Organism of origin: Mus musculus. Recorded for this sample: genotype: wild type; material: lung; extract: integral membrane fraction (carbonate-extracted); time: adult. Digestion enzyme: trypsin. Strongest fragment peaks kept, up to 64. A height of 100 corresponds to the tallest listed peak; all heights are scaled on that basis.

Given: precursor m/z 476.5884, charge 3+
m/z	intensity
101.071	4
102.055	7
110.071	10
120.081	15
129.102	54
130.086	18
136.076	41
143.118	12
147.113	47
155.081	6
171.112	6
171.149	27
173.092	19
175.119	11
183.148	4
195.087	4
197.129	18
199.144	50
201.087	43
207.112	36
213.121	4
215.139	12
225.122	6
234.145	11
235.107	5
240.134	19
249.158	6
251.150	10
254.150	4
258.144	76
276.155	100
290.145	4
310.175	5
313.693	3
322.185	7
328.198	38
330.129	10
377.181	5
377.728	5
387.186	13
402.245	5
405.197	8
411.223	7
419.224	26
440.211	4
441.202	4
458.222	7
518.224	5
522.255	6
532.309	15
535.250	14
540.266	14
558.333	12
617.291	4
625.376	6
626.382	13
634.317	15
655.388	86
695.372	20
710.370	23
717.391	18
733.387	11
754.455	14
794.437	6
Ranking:
- KENYVVYLGQSK | 99%
Modifications: none
Theoretical neutral mass: 1426.7456 Da
Share of listed intensity explained: 38%
Cleavages seen: 8 of 11
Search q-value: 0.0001
From protein: Urokinase-type plasminogen activator (Plau, P06869)
Residues: 234-245
Residues whose order the peaks leave open: K1-E2, N3-Y4, G9-Q10
Fragment annotation: b2 258.144, y1-H2O 129.102, y1 147.113, immonium Y 136.076, y4 419.224, y6 695.372, y3-NH3^2 173.092, b2-H2O 240.134, y1-NH3 130.086, b5 634.317, y5 532.309, b4 535.250, b6 733.387, y2 234.145, immonium E 102.055, y7 794.437, b4-NH3 518.224, NYV internal 377.181, immonium Q 101.071, b5-NH3 617.291, b7-NH3^2 440.211
Apparently also in the isolation window: VVVPGVVGAR/2 at m/z 476.80, with y1 175.119, b2 199.144, y4 402.245, y6 558.333, y7 655.388, y8 754.455